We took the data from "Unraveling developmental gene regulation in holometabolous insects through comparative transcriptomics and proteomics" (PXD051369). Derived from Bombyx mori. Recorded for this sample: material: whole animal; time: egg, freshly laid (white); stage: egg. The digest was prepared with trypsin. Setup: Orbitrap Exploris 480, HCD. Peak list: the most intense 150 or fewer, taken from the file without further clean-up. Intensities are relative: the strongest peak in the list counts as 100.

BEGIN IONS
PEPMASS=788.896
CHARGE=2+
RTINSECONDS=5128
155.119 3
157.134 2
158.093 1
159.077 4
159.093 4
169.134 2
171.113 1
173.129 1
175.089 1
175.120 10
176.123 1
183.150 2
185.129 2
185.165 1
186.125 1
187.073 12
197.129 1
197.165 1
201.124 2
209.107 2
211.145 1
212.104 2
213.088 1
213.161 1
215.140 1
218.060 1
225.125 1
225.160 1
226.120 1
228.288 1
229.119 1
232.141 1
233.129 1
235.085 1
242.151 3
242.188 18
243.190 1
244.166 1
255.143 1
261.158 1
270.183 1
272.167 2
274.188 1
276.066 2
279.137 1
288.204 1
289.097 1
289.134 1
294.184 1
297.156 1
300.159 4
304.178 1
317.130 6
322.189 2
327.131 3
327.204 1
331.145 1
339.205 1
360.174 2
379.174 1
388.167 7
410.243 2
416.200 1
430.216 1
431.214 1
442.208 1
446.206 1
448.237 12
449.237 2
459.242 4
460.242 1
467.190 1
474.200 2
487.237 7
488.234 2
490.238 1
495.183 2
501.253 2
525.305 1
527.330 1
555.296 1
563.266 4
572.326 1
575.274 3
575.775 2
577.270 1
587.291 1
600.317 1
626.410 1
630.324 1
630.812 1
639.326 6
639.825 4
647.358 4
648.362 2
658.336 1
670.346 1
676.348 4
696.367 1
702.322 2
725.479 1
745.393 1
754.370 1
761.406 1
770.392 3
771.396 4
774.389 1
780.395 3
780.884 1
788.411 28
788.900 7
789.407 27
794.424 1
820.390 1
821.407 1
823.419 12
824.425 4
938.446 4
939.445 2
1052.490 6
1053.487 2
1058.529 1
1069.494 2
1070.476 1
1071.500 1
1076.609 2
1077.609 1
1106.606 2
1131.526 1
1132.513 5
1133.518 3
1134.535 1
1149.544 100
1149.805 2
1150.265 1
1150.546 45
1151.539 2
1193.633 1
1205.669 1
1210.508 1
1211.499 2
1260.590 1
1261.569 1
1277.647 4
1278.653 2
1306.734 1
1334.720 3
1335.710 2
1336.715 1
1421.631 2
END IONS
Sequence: GELKPNDFIDC[+57.0215]IR
Chance of being right: 0.99
PTMs: carbamidomethylation on C11 | Calculated monoisotopic mass: 1575.7715 Da | Bond coverage: 11 of 12
Ion assignments:
- y_1-NH3, 158.093
- a_2, 159.077
- y_1, 175.120
- y_1 13C, 176.123
- b_2, 187.073
- int. ID-CO, 201.124
- int. PN, 212.104
- int. ID, 229.119
- int. LK, 242.188
- int. LK 13C, 243.190
- a_3, 272.167
- int. DC[+57.0215], 276.066
- y_2, 288.204
- b_3, 300.159
- int. PND, 327.131
- b_4-H2O, 410.243
- y_3, 448.237
- y_3 13C, 449.237
- int. PNDF, 474.200
- b_5, 525.305
- y_4, 563.266
- y_9(2+), 575.274
- y_9(2+) 13C, 575.775
- y_10-H2O(2+), 630.324
- y_10-NH3(2+), 630.812
- y_10(2+), 639.326
- y_10(2+) 13C, 639.825
- y_5-H2O, 658.336
- y_5, 676.348
- b_7, 754.370
- prec-NH3(2+), 780.395
- prec(2+), 788.900
- y_6, 823.419
- y_6 13C, 824.425
- y_7, 938.446
- y_7 13C, 939.445
- y_8, 1052.490
- y_8 13C, 1053.487
- y_9-H2O, 1131.526
- y_9-NH3, 1132.513
- y_9-NH3 13C, 1133.518
- y_9, 1149.544
- y_9 13C, 1150.546
- y_10, 1277.647
- y_10 13C, 1278.653